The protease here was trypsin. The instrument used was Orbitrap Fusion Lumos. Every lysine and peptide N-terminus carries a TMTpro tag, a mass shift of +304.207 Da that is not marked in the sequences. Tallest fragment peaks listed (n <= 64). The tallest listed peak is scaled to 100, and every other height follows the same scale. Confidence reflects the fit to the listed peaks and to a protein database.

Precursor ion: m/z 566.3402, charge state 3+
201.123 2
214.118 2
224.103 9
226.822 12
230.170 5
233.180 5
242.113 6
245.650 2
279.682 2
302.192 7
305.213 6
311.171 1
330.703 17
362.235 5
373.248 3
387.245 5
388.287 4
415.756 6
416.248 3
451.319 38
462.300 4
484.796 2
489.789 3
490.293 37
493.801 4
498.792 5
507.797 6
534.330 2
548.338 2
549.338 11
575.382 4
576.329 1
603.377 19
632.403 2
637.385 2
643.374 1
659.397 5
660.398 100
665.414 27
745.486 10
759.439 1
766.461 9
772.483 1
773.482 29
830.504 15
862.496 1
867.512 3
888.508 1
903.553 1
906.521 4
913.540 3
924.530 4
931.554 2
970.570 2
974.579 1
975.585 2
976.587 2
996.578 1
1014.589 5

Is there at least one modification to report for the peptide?
The answer is no.

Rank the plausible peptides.
GQLGIGTTVDK (0.99)

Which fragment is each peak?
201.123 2 int TV
214.118 2 n/a
224.103 9 n/a
226.822 12 n/a
230.170 5 n/a
233.180 5 n/a
242.113 6 n/a
245.650 2 n/a
279.682 2 n/a
302.192 7 n/a
305.213 6 tag ion
311.171 1 n/a
330.703 17 n/a
362.235 5 b1
373.248 3 n/a
387.245 5 n/a
388.287 4 n/a
415.756 6 n/a
416.248 3 n/a
451.319 38 y1
462.300 4 a2
484.796 2 n/a
489.789 3 n/a
490.293 37 b2
493.801 4 n/a
498.792 5 n/a
507.797 6 n/a
534.330 2 n/a
548.338 2 y2-H2O
549.338 11 n/a
575.382 4 a3
576.329 1 n/a
603.377 19 b3
632.403 2 a4
637.385 2 n/a
643.374 1 b4-NH3
659.397 5 n/a
660.398 100 b4
665.414 27 y3
745.486 10 a5
759.439 1 n/a
766.461 9 y4
772.483 1 n/a
773.482 29 b5
830.504 15 b6
862.496 1 n/a
867.512 3 y5
888.508 1 n/a
903.553 1 a7
906.521 4 y6-H2O
913.540 3 b7-H2O
924.530 4 y6
931.554 2 b7
970.570 2 n/a
974.579 1 n/a
975.585 2 n/a
976.587 2 n/a
996.578 1 n/a
1014.589 5 b8-H2O

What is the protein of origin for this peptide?
Putative UVB-resistance protein (Bd2486, Q6MKB8), residues 1059 to 1069.

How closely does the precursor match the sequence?
Taking 566.3412 as the calculated m/z, the error equals -1.7 ppm.

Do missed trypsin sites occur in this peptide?
Missed sites: 0.